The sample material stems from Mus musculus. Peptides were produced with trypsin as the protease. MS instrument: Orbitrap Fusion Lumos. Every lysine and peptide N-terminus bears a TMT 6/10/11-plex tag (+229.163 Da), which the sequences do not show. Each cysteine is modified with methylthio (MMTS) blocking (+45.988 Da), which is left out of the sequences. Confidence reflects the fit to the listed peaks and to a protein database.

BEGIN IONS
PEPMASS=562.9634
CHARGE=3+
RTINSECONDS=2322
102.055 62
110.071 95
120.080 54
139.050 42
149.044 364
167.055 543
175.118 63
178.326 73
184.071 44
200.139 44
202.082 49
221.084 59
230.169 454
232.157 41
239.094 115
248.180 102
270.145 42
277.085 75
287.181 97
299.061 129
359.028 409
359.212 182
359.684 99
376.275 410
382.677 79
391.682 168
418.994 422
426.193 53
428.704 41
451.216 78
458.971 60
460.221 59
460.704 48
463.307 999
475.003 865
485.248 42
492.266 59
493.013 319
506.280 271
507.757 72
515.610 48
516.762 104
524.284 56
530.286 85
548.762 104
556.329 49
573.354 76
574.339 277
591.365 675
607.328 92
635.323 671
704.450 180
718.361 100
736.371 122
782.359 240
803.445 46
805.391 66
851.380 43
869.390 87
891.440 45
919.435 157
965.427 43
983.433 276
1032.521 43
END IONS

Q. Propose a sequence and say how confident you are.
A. {"EFEM[Oxidation]SNLQSK": "near certain, 99%"}

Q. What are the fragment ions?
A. E immonium (102.055), F immonium (120.080), internal-SN-H2O (184.071), internal-SN (202.082), intact tag (230.169), y2^2 (232.157), internal-EM[Oxidation] (277.085), y3-H2O^2 (287.181), b1 (359.212), y1 (376.275), y2 (463.307), b2 (506.280), y3-H2O (573.354), y3-NH3 (574.339), y3 (591.365), a3 (607.328), b3 (635.323), y4 (704.450), b4-CH4SO (718.361), b4 (782.359), b5-CH4SO (805.391), b5-H2O (851.380), b5 (869.390), b6-CH4SO (919.435), b6-H2O (965.427), b6 (983.433), b7-CH4SO (1032.521)